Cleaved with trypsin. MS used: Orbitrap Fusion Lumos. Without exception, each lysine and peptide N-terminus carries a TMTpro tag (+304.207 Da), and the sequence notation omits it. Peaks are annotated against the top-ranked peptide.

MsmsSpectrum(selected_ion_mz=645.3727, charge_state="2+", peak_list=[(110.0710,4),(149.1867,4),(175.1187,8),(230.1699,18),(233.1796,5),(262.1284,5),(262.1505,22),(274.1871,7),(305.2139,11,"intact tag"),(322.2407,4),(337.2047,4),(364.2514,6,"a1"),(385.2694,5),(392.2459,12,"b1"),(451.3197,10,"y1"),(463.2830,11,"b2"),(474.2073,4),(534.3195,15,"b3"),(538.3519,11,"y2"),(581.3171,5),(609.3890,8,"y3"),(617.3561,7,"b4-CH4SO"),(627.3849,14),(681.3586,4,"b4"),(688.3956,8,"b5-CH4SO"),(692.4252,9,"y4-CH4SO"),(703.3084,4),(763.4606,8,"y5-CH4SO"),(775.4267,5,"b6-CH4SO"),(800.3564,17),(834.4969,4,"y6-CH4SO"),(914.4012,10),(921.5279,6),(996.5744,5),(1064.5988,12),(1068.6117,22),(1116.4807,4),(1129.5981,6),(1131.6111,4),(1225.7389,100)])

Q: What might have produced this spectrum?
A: SAAM[+15.9949]ASK
Confidence: confident

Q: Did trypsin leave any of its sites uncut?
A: Zero.

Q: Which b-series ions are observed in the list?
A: b1, b2, b3 and b4.